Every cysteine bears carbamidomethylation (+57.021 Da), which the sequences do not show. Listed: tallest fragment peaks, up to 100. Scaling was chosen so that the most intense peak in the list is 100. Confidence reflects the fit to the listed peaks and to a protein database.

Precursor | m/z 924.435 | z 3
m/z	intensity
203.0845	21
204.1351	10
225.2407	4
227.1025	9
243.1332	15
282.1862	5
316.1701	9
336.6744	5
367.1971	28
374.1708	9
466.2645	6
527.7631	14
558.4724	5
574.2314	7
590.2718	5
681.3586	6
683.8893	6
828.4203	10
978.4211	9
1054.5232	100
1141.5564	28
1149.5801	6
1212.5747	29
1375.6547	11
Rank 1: AMIEAFEDAFTGLYASPEFSQVYGK
ID confidence: 0.99
Modifications: none
Formula: C128H183N27O40S
Calculated mass: 2770.2836 Da
Source protein: Poly(3-hydroxyalkanoate) polymerase subunit PhaE (phaE, A0A060HLN6)
Measured neutral mass: 2770.283 Da
Interpreted peaks: 203.0845 = b2+ | 204.1351 = y2+ | 227.1025 = internal PE | 243.1332 = internal IE | 316.1701 = b3+ | 367.1971 = y3+ | 374.1708 = internal MIE | 466.2645 = y4+ | 527.7631 = y9++ | 681.3586 = y6+ | 828.4203 = y7+ | 978.4211 = b9+ | 1054.5232 = y9+ | 1141.5564 = y10+ | 1212.5747 = y11+ | 1375.6547 = y12+

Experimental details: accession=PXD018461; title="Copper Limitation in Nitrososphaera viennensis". The sample was obtained from Nitrososphaera viennensis EN76. Protease used: trypsin. The mass spectrometer was Q Exactive Plus. Fragment m/z values are singly charged equivalents where a charge could be assigned, and as recorded otherwise.